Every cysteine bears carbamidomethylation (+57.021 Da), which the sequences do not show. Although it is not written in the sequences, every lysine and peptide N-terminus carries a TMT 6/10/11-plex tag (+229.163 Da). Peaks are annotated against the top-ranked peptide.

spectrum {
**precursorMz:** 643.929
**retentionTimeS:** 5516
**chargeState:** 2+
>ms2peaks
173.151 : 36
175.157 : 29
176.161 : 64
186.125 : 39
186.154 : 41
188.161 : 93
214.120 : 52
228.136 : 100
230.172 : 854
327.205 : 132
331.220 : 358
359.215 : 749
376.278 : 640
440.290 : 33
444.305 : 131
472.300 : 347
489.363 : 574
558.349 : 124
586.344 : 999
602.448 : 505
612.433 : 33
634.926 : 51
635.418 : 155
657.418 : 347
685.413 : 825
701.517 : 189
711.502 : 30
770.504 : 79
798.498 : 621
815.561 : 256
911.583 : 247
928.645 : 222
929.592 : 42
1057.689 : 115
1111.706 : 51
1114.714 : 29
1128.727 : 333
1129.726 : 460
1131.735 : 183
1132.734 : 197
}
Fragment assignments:
int(NV-CO): 186.13
int(NV): 214.12
int(LN): 228.14
intact tag: 230.17
int(LNV): 327.21
a(1): 331.22
b(1): 359.22
y(1): 376.28
int(LNVI): 440.29
a(2): 444.31
b(2): 472.30
y(2): 489.36
a(3): 558.35
b(3): 586.34
y(3): 602.45
precursor-H2O^2: 634.93
precursor-NH3^2: 635.42
a(4): 657.42
b(4): 685.41
y(4): 701.52
a(5): 770.50
b(5): 798.50
y(5): 815.56
b(6): 911.58
y(6): 928.65
Rank 1: ELNVIIK
Conf.: confident, 99%
Modifications: only the fixed ones; Elemental formula: C54[13C]8H109N11[15N]2O15; Intensity explained: 83%; Backbone bonds with an ion: 6 of 6; Taxon: Desulfitobacterium hafniense; Observed mass: 1285.843 Da; Order not fixed by the main ion series: none

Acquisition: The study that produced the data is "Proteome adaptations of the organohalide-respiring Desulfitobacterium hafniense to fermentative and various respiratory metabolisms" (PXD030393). The origin of the sample is Desulfitobacterium hafniense DCB-2. Protease used: trypsin. Instrument and fragmentation method: Orbitrap Fusion Lumos, HCD.